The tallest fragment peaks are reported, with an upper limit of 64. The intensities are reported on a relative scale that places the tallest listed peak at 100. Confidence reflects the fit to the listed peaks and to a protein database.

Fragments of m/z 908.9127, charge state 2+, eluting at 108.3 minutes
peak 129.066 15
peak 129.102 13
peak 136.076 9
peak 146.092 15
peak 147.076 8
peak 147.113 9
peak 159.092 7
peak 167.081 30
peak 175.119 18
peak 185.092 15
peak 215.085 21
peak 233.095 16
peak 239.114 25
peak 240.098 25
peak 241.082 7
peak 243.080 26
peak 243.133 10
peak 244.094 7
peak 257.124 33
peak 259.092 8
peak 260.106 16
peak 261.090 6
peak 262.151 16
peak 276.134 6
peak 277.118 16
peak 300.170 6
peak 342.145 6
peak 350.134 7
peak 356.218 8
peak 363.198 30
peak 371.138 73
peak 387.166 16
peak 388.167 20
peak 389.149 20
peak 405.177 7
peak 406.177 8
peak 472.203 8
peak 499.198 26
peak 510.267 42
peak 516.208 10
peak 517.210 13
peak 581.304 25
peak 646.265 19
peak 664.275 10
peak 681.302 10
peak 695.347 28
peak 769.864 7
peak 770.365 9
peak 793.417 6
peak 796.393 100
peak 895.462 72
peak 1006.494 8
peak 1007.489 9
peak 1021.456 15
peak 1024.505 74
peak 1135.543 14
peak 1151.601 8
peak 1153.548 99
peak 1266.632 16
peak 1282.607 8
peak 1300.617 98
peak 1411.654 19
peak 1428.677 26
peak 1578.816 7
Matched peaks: 175.119: y1, 262.151: y2, 363.198: y3, 510.267: y4, 581.304: y5, 695.347: y6, 796.393: y7, 895.462: y8, 1024.505: y9, 1153.548: y10, 1300.617: y11, 1428.677: y12, 261.090: b2, 389.149: b3, 517.210: b4, 664.275: b5, 1006.494: y9-H2O, 1135.543: y10-H2O, 1282.607: y11-H2O, 1411.654: y12-NH3, 769.864: y13-H2O++, 243.080: b2-H2O, 371.138: b3-H2O, 499.198: b4-H2O, 646.265: b5-H2O, 233.095: a2, 241.082: internal EE-H2O, 257.124: internal QQ, 259.092: internal EE, 260.106: internal MQ, 276.134: internal QF, 277.118: internal FE, 387.166: internal QFE-H2O, 388.167: internal MQQ, 405.177: internal QFE, 770.365: y13-H2O++ isotope, 1007.489: y9-H2O isotope
Candidate sequences:
1) EMQQFEEVTNAFTSR - 99%
PTMs: none; Molecular formula: C77H117N21O28S; Error: +0.6 ppm; Intensity explained: 76%; Bond coverage: 13 of 14; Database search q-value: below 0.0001; Species: Dicentrarchus labrax; Order not shown by the fragments: E1-M2

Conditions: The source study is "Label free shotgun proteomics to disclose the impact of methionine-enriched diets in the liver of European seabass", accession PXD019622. The sample originates from Dicentrarchus labrax. Recorded for this sample: material: liver; time: 85 days of feeding. Enzyme used for proteolysis: trypsin. Data were collected on Q Exactive.